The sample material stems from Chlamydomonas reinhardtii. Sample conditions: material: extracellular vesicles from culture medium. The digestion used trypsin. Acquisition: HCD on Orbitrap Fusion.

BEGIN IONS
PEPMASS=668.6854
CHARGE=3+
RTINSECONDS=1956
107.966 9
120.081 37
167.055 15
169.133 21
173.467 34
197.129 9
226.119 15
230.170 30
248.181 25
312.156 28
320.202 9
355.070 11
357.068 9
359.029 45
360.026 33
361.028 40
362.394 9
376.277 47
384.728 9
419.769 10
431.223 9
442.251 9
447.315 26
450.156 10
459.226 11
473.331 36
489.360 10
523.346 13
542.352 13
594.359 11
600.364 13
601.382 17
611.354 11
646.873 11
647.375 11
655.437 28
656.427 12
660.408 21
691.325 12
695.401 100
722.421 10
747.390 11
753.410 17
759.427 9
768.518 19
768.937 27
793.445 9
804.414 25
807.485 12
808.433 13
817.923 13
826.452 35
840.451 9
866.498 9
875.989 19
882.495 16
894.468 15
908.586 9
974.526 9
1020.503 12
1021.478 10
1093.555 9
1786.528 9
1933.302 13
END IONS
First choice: [+229.1629]-M[+15.9949]QEGIFSLMQM[+15.9949]AK[+229.1629]
Confidence in the match: 85%
Could also be: none of these 15%
Modified residues: a TMT 6/10/11-plex tag on the N-terminus, oxidation on M1, oxidation on M11 and a TMT 6/10/11-plex tag on K13
Theoretical neutral mass: 2003.0296 Da
Bonds covered: 5 of 12
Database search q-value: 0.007
Measured neutral mass: 2003.034 Da
Stretches of unproven order: M1-G4, F6-Q10
Fragment assignments: 120.081 = imm(F), 230.170 = cleaved tag, 376.277 = y1, 447.315 = y2, 594.359 = y3, 691.325 = b4, 804.414 = b5, 1020.503 = b7-18, 1021.478 = b7-17